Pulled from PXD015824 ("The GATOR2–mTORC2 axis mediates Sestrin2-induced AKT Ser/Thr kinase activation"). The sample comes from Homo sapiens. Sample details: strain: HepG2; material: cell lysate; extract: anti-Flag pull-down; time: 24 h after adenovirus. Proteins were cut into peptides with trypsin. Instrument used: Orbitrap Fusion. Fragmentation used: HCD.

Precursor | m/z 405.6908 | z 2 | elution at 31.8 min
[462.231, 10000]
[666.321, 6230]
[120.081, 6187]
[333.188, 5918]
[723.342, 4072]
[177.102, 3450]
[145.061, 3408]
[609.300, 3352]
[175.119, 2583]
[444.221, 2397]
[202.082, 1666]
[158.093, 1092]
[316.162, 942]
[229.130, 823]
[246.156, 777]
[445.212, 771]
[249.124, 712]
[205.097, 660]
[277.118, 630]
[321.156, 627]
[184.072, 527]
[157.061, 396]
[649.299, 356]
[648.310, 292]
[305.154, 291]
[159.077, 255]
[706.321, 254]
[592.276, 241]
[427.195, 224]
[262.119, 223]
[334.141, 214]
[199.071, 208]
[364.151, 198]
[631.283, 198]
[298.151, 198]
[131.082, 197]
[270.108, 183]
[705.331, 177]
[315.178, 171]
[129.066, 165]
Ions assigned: y4+ at 462.231, y6+ at 666.321, imm(F) at 120.081, y3+ at 333.188, y7+ at 723.342, int GF-CO at 177.102, b2+ at 145.061, y5+ at 609.300, y1+ at 175.119, y4-H2O+ at 444.221, b3+ at 202.082, y1-NH3+ at 158.093, y3-NH3+ at 316.162, y2-NH3+ at 229.130, y2+ at 246.156, int FE-CO at 249.124, int GF at 205.097, int FE at 277.118, b3-H2O+ at 184.072, y6-NH3+ at 649.299, y6-H2O+ at 648.310, y5++ at 305.154, int SA at 159.077, y7-NH3+ at 706.321, y5-NH3+ at 592.276, int GGF at 262.119, int GFE at 334.141, int FES at 364.151, int SA-CO at 131.082, y7-H2O+ at 705.331, y3-H2O+ at 315.178
Candidate: SGGFESAR
Match confidence: very strong, 99%
PTMs: none
Matched intensity: 95%
Bonds covered: 7 of 7
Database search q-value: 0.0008
Protein's organism: Homo sapiens
Precursor neutral mass: 809.367 Da
Peptide ends: one end was not made by the enzyme
Residues whose order the peaks leave open: none